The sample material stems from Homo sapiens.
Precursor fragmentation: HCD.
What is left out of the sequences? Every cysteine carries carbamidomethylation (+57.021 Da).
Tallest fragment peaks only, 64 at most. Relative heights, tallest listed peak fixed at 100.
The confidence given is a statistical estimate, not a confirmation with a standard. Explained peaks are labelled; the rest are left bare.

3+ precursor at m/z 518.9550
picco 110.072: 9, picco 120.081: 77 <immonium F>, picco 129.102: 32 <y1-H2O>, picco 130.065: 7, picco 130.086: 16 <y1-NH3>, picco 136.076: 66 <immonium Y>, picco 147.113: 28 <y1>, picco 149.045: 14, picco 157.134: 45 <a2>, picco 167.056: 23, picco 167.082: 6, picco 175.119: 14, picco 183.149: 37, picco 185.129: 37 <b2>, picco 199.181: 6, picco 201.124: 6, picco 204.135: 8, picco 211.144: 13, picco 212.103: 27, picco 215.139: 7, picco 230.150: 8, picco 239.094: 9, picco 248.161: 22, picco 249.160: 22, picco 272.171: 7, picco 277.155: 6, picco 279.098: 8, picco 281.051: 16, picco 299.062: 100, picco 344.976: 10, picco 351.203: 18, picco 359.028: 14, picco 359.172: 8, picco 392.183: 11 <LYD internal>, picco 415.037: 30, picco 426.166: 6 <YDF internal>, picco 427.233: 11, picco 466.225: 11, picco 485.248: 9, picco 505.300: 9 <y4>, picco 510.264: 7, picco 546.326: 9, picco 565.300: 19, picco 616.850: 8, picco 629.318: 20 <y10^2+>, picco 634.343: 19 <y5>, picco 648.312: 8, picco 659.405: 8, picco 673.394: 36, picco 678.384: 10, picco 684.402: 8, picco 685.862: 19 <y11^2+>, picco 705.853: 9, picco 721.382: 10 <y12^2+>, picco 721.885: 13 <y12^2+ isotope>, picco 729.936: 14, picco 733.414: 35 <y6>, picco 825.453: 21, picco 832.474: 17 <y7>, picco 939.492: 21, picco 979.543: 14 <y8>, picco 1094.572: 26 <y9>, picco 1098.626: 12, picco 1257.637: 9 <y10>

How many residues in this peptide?
Peptide length = 13 residues.

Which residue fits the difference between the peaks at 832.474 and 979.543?
Gap of 147.069 observed, consistent with residue mass 147.068 for phenylalanine (F).

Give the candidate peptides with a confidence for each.
LALYDFVVEETKK
Match probability: 95%
Lower-ranked matches: LALYDFVVEEKTK (5%)
Two adjacent residues could be the other way round.